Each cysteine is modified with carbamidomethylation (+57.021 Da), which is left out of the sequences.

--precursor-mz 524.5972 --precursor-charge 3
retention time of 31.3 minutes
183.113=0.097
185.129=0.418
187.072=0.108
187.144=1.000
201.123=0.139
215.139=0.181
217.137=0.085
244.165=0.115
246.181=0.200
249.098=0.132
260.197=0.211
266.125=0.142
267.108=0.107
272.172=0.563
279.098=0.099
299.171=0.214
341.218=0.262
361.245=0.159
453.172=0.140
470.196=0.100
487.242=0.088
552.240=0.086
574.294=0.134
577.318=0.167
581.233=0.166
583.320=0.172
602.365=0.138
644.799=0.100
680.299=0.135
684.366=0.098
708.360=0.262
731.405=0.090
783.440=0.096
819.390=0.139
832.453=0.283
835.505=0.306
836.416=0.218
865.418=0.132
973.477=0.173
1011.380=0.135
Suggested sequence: LAVGEEHQMSETLK, probability 99%
PTMs: none
Molecular formula: C66H110N18O24S
Mass error: +2.3 ppm
Explained intensity: 31%
From protein: fumarate reductase (NADH) (LMXM_34_1180, E9B5Z7)
Location: 103-116
Taxon: Leishmania mexicana
Observed mass: 1570.770 Da
Residues the ladder does not order: L1-A2, S10-E11, L13-K14
Marked peaks:
183.113=0.097 = ?
185.129=0.418 = b2
187.072=0.108 = ?
187.144=1.000 = ?
201.123=0.139 = ?
215.139=0.181 = ?
217.137=0.085 = ?
244.165=0.115 = ?
246.181=0.200 = ?
249.098=0.132 = ?
260.197=0.211 = y2
266.125=0.142 = ?
267.108=0.107 = ?
272.172=0.563 = ?
279.098=0.099 = ?
299.171=0.214 = ?
341.218=0.262 = b4
361.245=0.159 = y3
453.172=0.140 = internal GEEH
470.196=0.100 = ?
487.242=0.088 = y8^2
552.240=0.086 = ?
574.294=0.134 = ?
577.318=0.167 = y5
581.233=0.166 = ?
583.320=0.172 = ?
602.365=0.138 = ?
644.799=0.100 = y11^2
680.299=0.135 = ?
684.366=0.098 = ?
708.360=0.262 = y6
731.405=0.090 = ?
783.440=0.096 = ?
819.390=0.139 = y7-NH3
832.453=0.283 = ?
835.505=0.306 = ?
836.416=0.218 = y7
865.418=0.132 = ?
973.477=0.173 = y8
1011.380=0.135 = ?

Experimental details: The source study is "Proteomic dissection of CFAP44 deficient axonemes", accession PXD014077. The sample was obtained from Leishmania mexicana MHOM/GT/2001/U1103. The sample: strain: MHOM/GT/2001/U1103 Cas9 T7; material: flagellar skeletons (axonemes) of promastigotes; genotype: parental (Cas9 T7); extract: detergent- and salt-insoluble flagellar skeleton fraction. Protease for the digest: trypsin. The instrument in this experiment was Q Exactive; ions were fragmented by HCD.